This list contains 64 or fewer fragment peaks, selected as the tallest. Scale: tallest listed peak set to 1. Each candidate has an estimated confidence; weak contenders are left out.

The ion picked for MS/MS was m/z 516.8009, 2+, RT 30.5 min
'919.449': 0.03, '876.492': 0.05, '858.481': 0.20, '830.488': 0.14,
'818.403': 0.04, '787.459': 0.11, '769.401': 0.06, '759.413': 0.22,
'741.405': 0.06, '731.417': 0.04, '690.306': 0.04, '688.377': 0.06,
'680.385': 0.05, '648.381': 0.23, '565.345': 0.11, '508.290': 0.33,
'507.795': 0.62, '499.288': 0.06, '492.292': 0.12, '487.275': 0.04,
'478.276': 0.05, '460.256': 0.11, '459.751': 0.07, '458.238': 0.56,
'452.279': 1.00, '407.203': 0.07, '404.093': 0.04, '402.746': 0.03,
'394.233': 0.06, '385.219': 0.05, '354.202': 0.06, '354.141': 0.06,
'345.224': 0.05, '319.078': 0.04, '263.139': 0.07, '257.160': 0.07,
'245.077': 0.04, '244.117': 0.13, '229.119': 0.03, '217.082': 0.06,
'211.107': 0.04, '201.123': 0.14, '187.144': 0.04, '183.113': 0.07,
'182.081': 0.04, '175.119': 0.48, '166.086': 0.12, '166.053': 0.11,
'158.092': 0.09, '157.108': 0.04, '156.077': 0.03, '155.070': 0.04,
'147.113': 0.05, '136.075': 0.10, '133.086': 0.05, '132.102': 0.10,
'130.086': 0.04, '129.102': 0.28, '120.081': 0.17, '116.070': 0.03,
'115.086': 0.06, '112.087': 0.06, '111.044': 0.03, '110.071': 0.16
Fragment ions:
mz,ion
175.119,y1
345.224,y3
492.292,y4
648.381,y6
402.746,y7^2+
452.279,y8^2+
229.119,b2
385.219,b3
688.377,b6
759.413,b7
858.481,b8
157.108,y1-H2O
158.092,y1-NH3
257.160,y2-NH3
787.459,y7-NH3
394.233,y7-NH3^2+
211.107,b2-H2O
741.405,b7-H2O
201.123,a2
731.417,a7
830.488,a8
507.795,precursor-H2O^2+
508.290,precursor-NH3^2+
112.087,imm. R-NH3
120.081,imm. F
Possible identities:
1. EVRGVFAVR | near certain
Mods: none; Calculated mass: 1031.5876 Da; Bonds covered: 7 of 8; From protein: Arylsulfatase A (ARSA, P15289); Observed mass: 1031.587 Da

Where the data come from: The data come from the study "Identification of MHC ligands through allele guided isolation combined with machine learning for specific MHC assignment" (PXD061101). The sample derives from Homo sapiens. The sample: strain: LP-1; material: cell line MHC class I immunopeptides; extract: sequential acetonitrile elution (mix). Protease: none. The instrument was Q Exactive, and the fragmentation method was HCD.